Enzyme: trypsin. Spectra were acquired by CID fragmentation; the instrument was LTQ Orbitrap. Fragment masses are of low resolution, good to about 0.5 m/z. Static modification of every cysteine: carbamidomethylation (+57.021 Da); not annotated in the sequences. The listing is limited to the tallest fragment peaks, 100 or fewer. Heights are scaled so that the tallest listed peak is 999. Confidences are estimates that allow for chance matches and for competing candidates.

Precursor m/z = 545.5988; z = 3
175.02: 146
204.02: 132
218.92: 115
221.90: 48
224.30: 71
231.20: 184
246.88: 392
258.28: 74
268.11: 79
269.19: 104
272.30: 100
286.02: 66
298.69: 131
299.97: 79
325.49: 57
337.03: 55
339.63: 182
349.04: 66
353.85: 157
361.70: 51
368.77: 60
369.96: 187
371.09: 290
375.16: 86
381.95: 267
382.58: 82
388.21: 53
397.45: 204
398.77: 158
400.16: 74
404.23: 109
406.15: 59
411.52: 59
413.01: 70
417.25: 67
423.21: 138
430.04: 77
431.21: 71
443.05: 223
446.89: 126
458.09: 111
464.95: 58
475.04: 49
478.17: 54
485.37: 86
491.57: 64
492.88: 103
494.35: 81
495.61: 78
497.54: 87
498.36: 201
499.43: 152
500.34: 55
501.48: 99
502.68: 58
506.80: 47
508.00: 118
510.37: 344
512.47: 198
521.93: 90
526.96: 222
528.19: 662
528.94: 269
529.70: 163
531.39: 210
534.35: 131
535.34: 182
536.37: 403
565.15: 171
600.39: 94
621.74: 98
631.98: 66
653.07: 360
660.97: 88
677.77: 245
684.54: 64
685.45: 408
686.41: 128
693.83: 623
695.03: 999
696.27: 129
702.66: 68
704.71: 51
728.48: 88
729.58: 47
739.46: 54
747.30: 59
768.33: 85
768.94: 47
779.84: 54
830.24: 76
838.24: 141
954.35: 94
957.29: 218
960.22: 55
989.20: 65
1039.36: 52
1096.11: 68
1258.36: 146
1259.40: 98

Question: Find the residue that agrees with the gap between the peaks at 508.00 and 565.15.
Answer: Spacing 57.15 -> glycine (G), residue mass 57.02.

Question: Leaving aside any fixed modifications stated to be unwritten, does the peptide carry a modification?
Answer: Yes. Mods: oxidation on M13.

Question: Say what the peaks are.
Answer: 175.02 is y1 +R; 508.00 is y4 +DM(+15.99)A; 565.15 is y5 +G; 339.63 is y6²⁺ +L; 768.33 is y14²⁺; 246.88 is b2 +VF; 478.17 is b4 +AC; 957.29 is b9; 621.74 is b12²⁺ +LGD; 299.97 is b3-H2O; 218.92 is a2; 695.03 is y13²⁺ or b13²⁺

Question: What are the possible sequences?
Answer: VFACVSHGVLGDM(+15.99)AR
Conf.: very strong

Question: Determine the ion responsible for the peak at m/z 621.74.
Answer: What appears at m/z 621.74 is b12²⁺, namely the first 12 residues (VFACVSHGVLGD), charge 2+.